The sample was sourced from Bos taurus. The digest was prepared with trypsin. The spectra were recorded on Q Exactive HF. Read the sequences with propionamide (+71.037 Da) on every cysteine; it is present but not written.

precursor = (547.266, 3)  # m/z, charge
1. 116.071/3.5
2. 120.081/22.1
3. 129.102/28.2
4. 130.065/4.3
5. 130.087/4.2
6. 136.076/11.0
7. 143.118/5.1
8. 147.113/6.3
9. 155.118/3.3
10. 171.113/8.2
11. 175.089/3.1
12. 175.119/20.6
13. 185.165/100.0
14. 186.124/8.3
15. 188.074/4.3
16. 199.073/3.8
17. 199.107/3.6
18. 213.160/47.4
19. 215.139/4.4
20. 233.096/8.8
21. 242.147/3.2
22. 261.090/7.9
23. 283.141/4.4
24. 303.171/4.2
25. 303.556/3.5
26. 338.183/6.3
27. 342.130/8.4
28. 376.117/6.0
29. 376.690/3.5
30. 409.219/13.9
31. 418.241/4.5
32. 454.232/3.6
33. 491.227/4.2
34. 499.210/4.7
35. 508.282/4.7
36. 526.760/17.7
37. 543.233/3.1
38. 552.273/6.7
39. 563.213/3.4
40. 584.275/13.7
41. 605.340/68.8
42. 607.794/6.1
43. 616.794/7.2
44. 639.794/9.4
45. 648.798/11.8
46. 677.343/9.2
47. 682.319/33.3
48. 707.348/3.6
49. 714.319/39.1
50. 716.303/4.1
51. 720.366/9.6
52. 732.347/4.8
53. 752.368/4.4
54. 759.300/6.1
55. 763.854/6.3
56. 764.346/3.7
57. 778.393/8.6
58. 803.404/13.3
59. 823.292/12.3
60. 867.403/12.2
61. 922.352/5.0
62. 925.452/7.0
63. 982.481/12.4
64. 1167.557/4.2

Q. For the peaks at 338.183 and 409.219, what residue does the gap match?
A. Gap 71.036: alanine (A), residue mass 71.037.

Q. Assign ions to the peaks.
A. {"136.076": "immonium Y", "143.118": "internal-VA-28", "171.113": "internal-VA", "175.119": "y1", "185.165": "a2", "186.124": "internal-GK", "213.160": "b2", "233.096": "internal-ME-28", "261.090": "internal-ME", "303.171": "y5^2", "338.183": "y2", "376.117": "internal-MED", "409.219": "y3", "508.282": "y4", "526.760": "y9^2", "552.273": "y10-64^2", "584.275": "y10^2", "605.340": "y5", "616.794": "y11-64^2", "639.794": "y11-18^2", "648.798": "y11^2", "682.319": "y12-64^2", "714.319": "y12^2", "720.366": "y6", "763.854": "y13^2", "803.404": "y7-64", "867.403": "y7", "1167.557": "y10"}

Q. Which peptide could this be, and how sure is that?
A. LVMEDGKM[+15.9949]DPVAYR [0.99]

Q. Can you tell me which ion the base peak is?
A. Ion a2 is the peak at m/z 185.165: the first 2 residues (LV), charge 1+, minus CO.

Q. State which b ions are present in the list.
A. b2.